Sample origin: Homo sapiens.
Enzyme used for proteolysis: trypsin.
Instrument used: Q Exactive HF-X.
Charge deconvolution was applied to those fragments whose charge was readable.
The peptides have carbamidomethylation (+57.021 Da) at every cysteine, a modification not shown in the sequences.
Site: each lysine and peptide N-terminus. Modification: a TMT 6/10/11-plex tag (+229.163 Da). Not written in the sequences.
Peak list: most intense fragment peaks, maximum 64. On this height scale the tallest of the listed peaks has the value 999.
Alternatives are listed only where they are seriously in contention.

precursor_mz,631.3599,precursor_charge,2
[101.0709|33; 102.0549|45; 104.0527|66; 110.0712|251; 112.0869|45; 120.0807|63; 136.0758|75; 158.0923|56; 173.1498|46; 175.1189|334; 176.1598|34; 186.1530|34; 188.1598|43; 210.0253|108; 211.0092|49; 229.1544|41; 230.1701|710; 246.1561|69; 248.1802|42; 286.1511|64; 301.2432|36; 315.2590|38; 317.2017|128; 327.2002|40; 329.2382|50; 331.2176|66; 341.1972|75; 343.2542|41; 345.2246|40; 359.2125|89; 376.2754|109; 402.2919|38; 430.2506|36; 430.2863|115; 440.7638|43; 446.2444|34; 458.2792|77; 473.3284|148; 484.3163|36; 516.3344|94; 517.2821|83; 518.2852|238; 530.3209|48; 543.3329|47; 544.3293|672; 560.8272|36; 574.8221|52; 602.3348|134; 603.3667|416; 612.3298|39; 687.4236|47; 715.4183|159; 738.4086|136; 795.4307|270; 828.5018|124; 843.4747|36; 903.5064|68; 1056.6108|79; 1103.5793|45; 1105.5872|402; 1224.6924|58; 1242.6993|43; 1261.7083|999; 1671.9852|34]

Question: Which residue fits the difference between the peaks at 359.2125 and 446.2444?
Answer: gap=87.0319; residue=serine (S); residue mass=87.0320

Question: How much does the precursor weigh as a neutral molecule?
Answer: Multiplying (m/z − 1.00728) by 2 gives a neutral mass of 1260.705 Da.

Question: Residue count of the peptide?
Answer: A total of 9 residues.

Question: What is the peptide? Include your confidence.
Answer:
  ESVGILMQR	99%

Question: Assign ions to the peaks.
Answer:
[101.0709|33 imm. Q; 102.0549|45 imm. E; 104.0527|66 imm. M; 110.0712|251 none; 112.0869|45 imm. R-NH3; 120.0807|63 none; 136.0758|75 none; 158.0923|56 y_1-NH3; 173.1498|46 none; 175.1189|334 y_1; 176.1598|34 none; 186.1530|34 none; 188.1598|43 none; 210.0253|108 none; 211.0092|49 none; 229.1544|41 none; 230.1701|710 whole tag; 246.1561|69 none; 248.1802|42 none; 286.1511|64 y_2-NH3; 301.2432|36 none; 315.2590|38 none; 317.2017|128 none; 327.2002|40 none; 329.2382|50 none; 331.2176|66 a_1; 341.1972|75 none; 343.2542|41 none; 345.2246|40 none; 359.2125|89 b_1; 376.2754|109 none; 402.2919|38 none; 430.2506|36 none; 430.2863|115 none; 440.7638|43 none; 446.2444|34 b_2; 458.2792|77 none; 473.3284|148 none; 484.3163|36 none; 516.3344|94 none; 517.2821|83 none; 518.2852|238 none; 530.3209|48 none; 543.3329|47 none; 544.3293|672 none; 560.8272|36 none; 574.8221|52 none; 602.3348|134 b_4; 603.3667|416 none; 612.3298|39 none; 687.4236|47 a_5; 715.4183|159 b_5; 738.4086|136 none; 795.4307|270 none; 828.5018|124 b_6; 843.4747|36 none; 903.5064|68 y_8; 1056.6108|79 none; 1103.5793|45 none; 1105.5872|402 none; 1224.6924|58 none; 1242.6993|43 none; 1261.7083|999 prec; 1671.9852|34 none]